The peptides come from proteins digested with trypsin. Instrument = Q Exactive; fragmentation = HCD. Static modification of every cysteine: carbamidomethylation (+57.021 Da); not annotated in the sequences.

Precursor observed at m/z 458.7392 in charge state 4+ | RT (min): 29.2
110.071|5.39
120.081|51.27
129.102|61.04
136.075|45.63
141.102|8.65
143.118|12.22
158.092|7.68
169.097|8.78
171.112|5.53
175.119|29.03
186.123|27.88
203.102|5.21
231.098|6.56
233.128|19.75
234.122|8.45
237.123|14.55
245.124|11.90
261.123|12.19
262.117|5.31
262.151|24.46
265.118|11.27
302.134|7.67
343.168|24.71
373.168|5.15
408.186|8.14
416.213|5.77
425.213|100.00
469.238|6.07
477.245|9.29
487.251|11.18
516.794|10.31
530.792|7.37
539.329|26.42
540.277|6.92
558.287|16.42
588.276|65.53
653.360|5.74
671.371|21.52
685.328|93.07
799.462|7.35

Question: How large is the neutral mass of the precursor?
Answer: It is 1830.928 Da, since (m/z − 1.00728) × 4 gives that value.

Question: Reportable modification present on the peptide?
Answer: None to report.

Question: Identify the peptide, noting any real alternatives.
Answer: GKTEAAIKNFSPYYSR
ID confidence: secure, 99%
Next best: none in contention

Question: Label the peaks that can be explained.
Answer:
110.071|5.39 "n/a"
120.081|51.27 "immonium F"
129.102|61.04 "n/a"
136.075|45.63 "immonium Y"
141.102|8.65 "n/a"
143.118|12.22 "n/a"
158.092|7.68 "y1-NH3"
169.097|8.78 "b2-NH3"
171.112|5.53 "n/a"
175.119|29.03 "y1"
186.123|27.88 "b2"
203.102|5.21 "int TE-CO"
231.098|6.56 "int TE"
233.128|19.75 "int PY-CO"
234.122|8.45 "int NF-CO"
237.123|14.55 "n/a"
245.124|11.90 "y2-NH3"
261.123|12.19 "int PY"
262.117|5.31 "int NF"
262.151|24.46 "y2"
265.118|11.27 "n/a"
302.134|7.67 "int TEA"
343.168|24.71 "y5++"
373.168|5.15 "n/a"
408.186|8.14 "y3-NH3"
416.213|5.77 "b4"
425.213|100.00 "y3"
469.238|6.07 "b5-H2O"
477.245|9.29 "int KNFS"
487.251|11.18 "b5"
516.794|10.31 "n/a"
530.792|7.37 "b10++"
539.329|26.42 "n/a"
540.277|6.92 "b6-H2O"
558.287|16.42 "b6"
588.276|65.53 "y4"
653.360|5.74 "b7-H2O"
671.371|21.52 "b7"
685.328|93.07 "y5"
799.462|7.35 "b8"